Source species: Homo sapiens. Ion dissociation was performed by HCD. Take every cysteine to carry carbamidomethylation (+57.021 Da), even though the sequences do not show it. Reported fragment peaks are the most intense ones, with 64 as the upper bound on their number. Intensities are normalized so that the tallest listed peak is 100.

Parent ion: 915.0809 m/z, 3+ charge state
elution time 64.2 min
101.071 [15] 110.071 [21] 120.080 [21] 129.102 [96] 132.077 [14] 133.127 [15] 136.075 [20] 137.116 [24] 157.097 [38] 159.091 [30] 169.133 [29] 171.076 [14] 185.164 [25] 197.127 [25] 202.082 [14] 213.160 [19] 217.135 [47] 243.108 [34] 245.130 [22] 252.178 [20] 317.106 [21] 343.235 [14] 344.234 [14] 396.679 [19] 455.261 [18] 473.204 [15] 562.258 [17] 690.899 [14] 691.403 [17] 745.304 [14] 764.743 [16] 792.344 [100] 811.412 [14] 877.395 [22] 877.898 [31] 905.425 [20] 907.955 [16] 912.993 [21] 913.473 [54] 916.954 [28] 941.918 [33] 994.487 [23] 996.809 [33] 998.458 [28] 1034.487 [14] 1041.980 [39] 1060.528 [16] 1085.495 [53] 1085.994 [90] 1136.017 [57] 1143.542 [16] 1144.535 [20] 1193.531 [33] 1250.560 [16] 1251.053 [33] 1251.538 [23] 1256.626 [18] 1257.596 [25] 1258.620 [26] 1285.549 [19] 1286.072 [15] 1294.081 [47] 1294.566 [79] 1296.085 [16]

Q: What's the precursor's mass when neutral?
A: Neutral mass: 2742.221 Da; formula: (m/z − 1.00728) × 3.

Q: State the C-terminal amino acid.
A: That is arginine (R).

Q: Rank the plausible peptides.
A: GVSNDTSSLETERGFEELPLCSCR - secure

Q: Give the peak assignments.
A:
- imm(F), 120.080
- a2, 129.102
- b2, 157.097
- internal-SND, 317.106
- y6^2+, 396.679
- b5, 473.204
- y6, 792.344
- y14^2+, 877.395
- y14^2+ 13C, 877.898
- y7, 905.425
- y15^2+, 941.918
- y16^2+, 998.458
- y8, 1034.487
- y17^2+, 1041.980
- y18^2+, 1085.495
- y18^2+ 13C, 1085.994
- y19^2+, 1136.017
- y20^2+, 1193.531
- y21^2+, 1250.560
- y21^2+ 13C, 1251.053
- y22-NH3^2+, 1285.549
- y22^2+, 1294.081

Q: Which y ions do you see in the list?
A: y6, y7, y8, y14, y15, y16, y17, y18, y19, y20, y21 and y22.

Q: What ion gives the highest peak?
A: mz=792.344; ion=y6; description=the last 6 residues (PLCSCR), charge 1+